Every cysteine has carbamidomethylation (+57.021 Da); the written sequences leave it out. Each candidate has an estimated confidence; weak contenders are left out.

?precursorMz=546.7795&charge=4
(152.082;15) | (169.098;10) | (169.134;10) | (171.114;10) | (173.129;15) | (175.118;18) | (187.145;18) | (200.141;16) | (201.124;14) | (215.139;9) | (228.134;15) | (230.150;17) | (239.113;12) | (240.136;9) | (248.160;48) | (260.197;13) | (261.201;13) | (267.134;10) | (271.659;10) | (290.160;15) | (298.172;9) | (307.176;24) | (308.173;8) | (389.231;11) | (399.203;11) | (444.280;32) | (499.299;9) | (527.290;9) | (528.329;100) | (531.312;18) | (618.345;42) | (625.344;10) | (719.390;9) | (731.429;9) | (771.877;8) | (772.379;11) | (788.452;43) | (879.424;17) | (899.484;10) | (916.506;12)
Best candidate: (+43.01)-HKVYACEVTHQGLSSPVTK (moderate) / HK(+43.01)VYACEVTHQGLSSPVTK (very low)
Localization is not certain.
Identified fragments for the first candidate:
* 248.160 = y(2) +TK
* 444.280 = y(4) +PV
* 531.312 = y(5) +S
* 618.345 = y(6) +S
* 731.429 = y(7) +L
* 788.452 = y(8) +G
* 916.506 = y(9) +Q
* 527.290 = y(10)++ +H
* 771.877 = y(14)++
* 230.150 = y(2)-H2O
* 899.484 = y(9)-NH3
* 772.379 = y(14)++ isotope

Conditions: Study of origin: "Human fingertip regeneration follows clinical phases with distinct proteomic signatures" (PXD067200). The origin of the sample is Homo sapiens. Wound fluid proteins separated by gel; gel regions excised, reduced, alkylated, in-gel trypsin digested; retention time peptide standards spiked; nano-LC with trap column, 90 min gradient; Q Exactive HF data-dependent acquisition, label-free. The digest was prepared with trypsin. Instrument: Q Exactive HF.